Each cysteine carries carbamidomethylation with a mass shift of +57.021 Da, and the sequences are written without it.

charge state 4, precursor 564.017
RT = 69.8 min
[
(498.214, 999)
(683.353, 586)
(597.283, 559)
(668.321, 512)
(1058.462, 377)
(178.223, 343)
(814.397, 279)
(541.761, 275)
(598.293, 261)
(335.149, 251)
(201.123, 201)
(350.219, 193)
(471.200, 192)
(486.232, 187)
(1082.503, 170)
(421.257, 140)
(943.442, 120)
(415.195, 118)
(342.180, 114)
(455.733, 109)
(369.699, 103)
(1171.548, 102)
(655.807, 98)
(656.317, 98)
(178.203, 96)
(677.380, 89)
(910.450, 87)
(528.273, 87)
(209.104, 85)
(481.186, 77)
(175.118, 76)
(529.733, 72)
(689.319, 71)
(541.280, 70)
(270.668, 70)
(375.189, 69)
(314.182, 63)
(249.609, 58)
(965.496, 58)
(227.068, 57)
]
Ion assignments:
y1	175.118
y2	335.149
y3	498.214
y3(2+)	249.609
y4	597.283
y5	668.321
y6	910.450
y6(2+)	455.733
y8	1082.503
y8(2+)	541.761
y9(2+)	598.293
y10(2+)	655.807
b3	350.219
b4	421.257
b6	683.353
b6(2+)	342.180
b7	814.397
b8	943.442
b9	1058.462
b9(2+)	529.733
b10	1171.548
y3-17	481.186
int. HA	209.104
int. K[GG]A	314.182
int. GDK[GG]	415.195
int. HAFD	471.200
int. GDK[GG]A	486.232
Best hit: IVHAFDMEDLGDK[GG]AVYCR (very strong, 99%)
Modified residues: a diglycine remnant of ubiquitin on K13 | Calculated mass: 2252.0354 Da | Protein's organism: Homo sapiens | Measured neutral mass: 2252.039 Da | Order taken from the database: I1-H3, F5-D6, G11-D12

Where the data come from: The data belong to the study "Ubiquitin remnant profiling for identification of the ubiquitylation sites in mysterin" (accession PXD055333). This one is from Homo sapiens. Conditions of this sample: strain: HEK293T; material: cells; extract: K-ε-GG ubiquitin remnant peptide enrichment. Proteolysis was carried out with trypsin. For these measurements the instrument was Orbitrap Fusion Lumos and fragmentation was done by HCD.